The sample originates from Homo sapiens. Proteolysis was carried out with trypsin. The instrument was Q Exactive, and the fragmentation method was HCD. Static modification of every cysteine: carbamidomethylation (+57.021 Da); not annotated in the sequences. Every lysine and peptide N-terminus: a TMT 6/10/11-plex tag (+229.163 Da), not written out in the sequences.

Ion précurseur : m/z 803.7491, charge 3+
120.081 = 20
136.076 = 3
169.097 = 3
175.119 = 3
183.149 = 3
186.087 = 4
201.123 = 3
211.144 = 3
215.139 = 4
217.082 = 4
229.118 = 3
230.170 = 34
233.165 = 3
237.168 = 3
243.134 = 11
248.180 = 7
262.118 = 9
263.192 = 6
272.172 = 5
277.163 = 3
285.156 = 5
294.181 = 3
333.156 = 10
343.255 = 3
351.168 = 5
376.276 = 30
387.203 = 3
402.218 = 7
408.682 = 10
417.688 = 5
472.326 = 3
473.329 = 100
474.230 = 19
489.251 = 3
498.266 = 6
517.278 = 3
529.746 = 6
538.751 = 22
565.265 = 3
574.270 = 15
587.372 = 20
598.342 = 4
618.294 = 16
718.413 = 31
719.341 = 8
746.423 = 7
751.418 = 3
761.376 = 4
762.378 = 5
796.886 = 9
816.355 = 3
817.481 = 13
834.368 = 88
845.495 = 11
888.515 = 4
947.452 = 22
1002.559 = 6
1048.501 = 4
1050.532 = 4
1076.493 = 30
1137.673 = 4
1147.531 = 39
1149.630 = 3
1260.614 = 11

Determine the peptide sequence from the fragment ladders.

The neutral mass calculated from the precursor m/z 803.7491 and charge 3+ is 2408.225 Da.

y ladder (C-terminus first), start = water + proton (19.018):
y1 376.276: +357.258 = K(+229.16)
y2 473.329: +97.053 = P
y3 587.372: +114.043 = N
y4 718.413: +131.041 = M
y5 817.481: +99.068 = V
y6 888.515: +71.034 = A
y7 1002.559: +114.044 = N
y8 1149.630: +147.071 = F
From: last y ion; to: whole peptide (MH+); difference: 1259.60 = unidentified residues

b fragments, read from the N-terminus, starting with one proton (1.007):
b2 402.218: +401.211 = perhaps D + G, after taking off the terminal +229.16 (order unknown)
b3 489.251: +87.033 = S
b4 618.294: +129.043 = E
b5 719.341: +101.047 = T
b6 834.368: +115.027 = D
b7 947.452: +113.084 = L/I
b8 1076.493: +129.041 = E
b9 1147.531: +71.038 = A
b10 1260.614: +113.083 = L/I

So far the sequence reads <401.211>SETDLEALFNAVMNPK, with masses in place of the unread parts. Leu and Ile weigh the same, so both are written L.

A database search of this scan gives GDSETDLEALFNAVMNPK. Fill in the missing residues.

- (+229.16)-GD: calculated 401.211, observed 401.211
The whole peptide comes to 2408.230 Da, against 2408.225 measured.

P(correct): 99%
Marked peaks:
376.276	y1+
473.329	y2+
237.168	y2++
587.372	y3+
718.413	y4+
817.481	y5+
888.515	y6+
1002.559	y7+
1149.630	y8+
402.218	b2+
489.251	b3+
618.294	b4+
719.341	b5+
834.368	b6+
947.452	b7+
1076.493	b8+
1147.531	b9+
1260.614	b10+
816.355	b6-H2O+
1048.501	a8+
186.087	int(NA)
201.123	int(DL-CO)
215.139	int(LE-CO)
217.082	int(SE)
229.118	int(DL)
243.134	int(LE)
262.118	int(FN)
285.156	int(NAV)
333.156	int(FNA)
120.081	imm F
230.170	tag ion